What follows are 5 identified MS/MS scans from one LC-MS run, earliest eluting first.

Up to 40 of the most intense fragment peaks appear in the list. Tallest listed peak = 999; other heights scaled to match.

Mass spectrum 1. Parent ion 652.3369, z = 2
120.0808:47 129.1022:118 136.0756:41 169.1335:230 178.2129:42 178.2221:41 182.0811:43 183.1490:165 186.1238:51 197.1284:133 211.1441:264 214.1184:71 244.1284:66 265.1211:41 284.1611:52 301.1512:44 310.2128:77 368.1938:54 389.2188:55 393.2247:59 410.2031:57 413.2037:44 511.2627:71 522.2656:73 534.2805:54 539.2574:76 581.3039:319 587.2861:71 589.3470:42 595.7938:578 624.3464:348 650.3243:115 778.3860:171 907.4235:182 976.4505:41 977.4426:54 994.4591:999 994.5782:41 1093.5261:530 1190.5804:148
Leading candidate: LPVSEQQERAF
Confidence in the match: 99%
Next best: none
Mass error: +1.9 ppm
Order not shown by the fragments: A10-F11
Peak identities: y(3) (393.2247), y(4) (522.2656), y(5) (650.3243), y(6) (778.3860), y(7) (907.4235), y(8) (994.4591), y(9) (1093.5261), y(10) (1190.5804), y(10)^2+ (595.7938), b(2) (211.1441), b(3) (310.2128), b(9)^2+ (534.2805), y(8)-18 (976.4505), y(10)-17^2+ (587.2861), a(2) (183.1490), PV-28 internal (169.1335), PV internal (197.1284), PVS internal (284.1611), PVSE internal (413.2037), imm. F (120.0808)

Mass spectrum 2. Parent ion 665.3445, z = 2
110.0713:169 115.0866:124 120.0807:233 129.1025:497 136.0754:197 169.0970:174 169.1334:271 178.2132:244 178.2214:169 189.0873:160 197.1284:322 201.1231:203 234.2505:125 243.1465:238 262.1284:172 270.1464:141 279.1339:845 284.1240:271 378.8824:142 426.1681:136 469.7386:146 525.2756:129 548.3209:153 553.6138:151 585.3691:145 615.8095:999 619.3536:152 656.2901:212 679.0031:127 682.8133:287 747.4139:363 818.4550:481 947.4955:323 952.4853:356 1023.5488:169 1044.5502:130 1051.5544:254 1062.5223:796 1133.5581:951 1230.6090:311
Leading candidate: VPADEAQARIPY
Confidence in the match: 99%
Next best: none
Mass error: +1.5 ppm
Order not shown by the fragments: P11-Y12
Peak identities: y(2) (279.1339), y(4) (548.3209), y(5) (619.3536), y(6) (747.4139), y(7) (818.4550), y(8) (947.4955), y(9) (1062.5223), y(10) (1133.5581), y(11) (1230.6090), y(11)^2+ (615.8095), b(2) (197.1284), b(9)^2+ (469.7386), b(10) (1051.5544), a(2) (169.1334), PA internal (169.0970), PAD internal (284.1240), imm. Y (136.0754)

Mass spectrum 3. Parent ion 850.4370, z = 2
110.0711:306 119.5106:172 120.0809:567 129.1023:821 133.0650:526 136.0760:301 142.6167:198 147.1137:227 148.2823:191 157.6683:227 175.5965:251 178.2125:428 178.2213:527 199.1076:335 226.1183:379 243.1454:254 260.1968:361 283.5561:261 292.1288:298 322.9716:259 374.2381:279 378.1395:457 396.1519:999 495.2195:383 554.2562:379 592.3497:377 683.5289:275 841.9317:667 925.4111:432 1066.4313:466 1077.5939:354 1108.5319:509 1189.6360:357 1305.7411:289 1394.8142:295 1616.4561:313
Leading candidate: EEHVQSVDIAAFNKI
Confidence in the match: 90%
Next best: none
Mass error: +1.0 ppm
Order not shown by the fragments: E1-H3, S6-A10, A11-F12, K14-I15
Peak identities: y(2) (260.1968), y(3) (374.2381), y(5) (592.3497), y(10) (1077.5939), b(3) (396.1519), b(4) (495.2195), b(10) (1108.5319), b(3)-18 (378.1395), imm. H (110.0711), imm. F (120.0809)

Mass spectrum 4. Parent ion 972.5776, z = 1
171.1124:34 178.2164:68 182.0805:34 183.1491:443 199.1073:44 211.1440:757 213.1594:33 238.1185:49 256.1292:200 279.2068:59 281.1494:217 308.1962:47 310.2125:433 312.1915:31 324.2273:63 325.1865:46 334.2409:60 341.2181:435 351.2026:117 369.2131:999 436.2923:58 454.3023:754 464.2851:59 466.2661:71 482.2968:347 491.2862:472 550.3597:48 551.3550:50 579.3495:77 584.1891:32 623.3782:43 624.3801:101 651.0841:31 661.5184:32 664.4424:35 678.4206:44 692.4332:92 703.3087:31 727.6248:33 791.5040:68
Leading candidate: LPTGIPIVY
Confidence in the match: 99%
Next best: none
Mass error: +1.2 ppm
Order not shown by the fragments: L1-P2
Peak identities: y(1) (182.0805), y(2) (281.1494), y(4) (491.2862), b(2) (211.1440), b(3) (312.1915), b(4) (369.2131), b(5) (482.2968), b(6) (579.3495), b(7) (692.4332), b(8) (791.5040), b(4)-18 (351.2026), b(5)-18 (464.2851), a(2) (183.1491), a(4) (341.2181), a(5) (454.3023), a(6) (551.3550), a(7) (664.4424), GI internal (171.1124), PT internal (199.1073), IV internal (213.1594), PTG-18 internal (238.1185), PTG internal (256.1292), PIV internal (310.2125), IPI internal (324.2273), PTGIP internal (466.2661)

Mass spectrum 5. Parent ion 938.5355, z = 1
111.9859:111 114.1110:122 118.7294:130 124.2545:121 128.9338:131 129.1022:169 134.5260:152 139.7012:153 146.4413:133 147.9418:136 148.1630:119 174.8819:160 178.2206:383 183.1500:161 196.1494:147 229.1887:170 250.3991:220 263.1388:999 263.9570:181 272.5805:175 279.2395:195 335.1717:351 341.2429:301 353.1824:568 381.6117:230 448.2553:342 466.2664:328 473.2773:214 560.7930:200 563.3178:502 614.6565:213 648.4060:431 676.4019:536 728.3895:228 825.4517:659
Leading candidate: IPGPTPLPF
Confidence in the match: 85%
Next best: ASPPLPLPF, probability 15%
Mass error: +1.0 ppm
Order not shown by the fragments: G3-T5, P8-F9
Peak identities, taking the likeliest candidate: y(2) (263.1388), y(4) (473.2773), y(7) (728.3895), y(8) (825.4517), b(5) (466.2664), b(6) (563.3178), b(7) (676.4019), b(5)-18 (448.2553), a(2) (183.1500), a(7) (648.4060), PGPT internal (353.1824)

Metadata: Sampled organism(s): Homo sapiens. Recorded for this sample: extract: HLA-I bound peptides (immunoprecipitation). Digestion protocol: none (no protease). Note that the data were acquired on Orbitrap Fusion Lumos with HCD fragmentation.